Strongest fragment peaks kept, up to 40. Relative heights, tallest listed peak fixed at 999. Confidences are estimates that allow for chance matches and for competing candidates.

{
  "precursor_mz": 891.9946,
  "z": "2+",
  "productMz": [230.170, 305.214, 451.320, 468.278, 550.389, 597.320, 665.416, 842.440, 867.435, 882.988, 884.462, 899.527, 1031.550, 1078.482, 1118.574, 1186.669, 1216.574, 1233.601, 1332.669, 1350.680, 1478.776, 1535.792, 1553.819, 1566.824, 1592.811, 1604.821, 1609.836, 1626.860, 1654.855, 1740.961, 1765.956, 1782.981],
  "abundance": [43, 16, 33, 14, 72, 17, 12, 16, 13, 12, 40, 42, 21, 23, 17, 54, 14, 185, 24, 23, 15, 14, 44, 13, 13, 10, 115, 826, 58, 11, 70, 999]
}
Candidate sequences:
1. (tmtpro)-YEMRPHDVK(tmtpro) (99%)
PTMs: a TMTpro tag on the N-terminus and a TMTpro tag on K9; Mass error: +0.2 ppm; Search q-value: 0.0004; Protein match: D-beta-hydroxybutyrate dehydrogenase, mitochondrial (BDH1, A0A9F5JFF0); Species: Python bivittatus; Neutral mass: 1781.975 Da; Order taken from the database: M3-R4, P5-H6
Peak labels:
451.32: y1
550.39: y2
665.42: y3
899.53: y5
1186.67: y7
468.28: b1
597.32: b2
884.46: b4
1118.57: b6
1233.60: b7
1332.67: b8
867.44: b4-NH3
1216.57: b7-NH3
882.99: p-H2O^2
1782.98: p
305.21: intact tag

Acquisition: organism=Python bivittatus. The study asks how post-prandial cardiac hypertrophy in Burmese pythons regresses during fasting after a meal. Python ventricular tissue from several feeding timepoints (2 pythons per timepoint, 2 preparations per ventricle) was profiled by TMT-based proteomics alongside transcriptomics, and FoxO1 function was tested in cultured cardiomyocytes treated with post-fed python plasma. Sample details: material: heart ventricle tissue; mixed: pooled feeding timepoints (TMT multiplex). Proteolytic enzyme: trypsin. Acquisition instrument: Q Exactive HF-X. Fragment peaks have been charge-reduced to 1+ wherever their charge could be determined.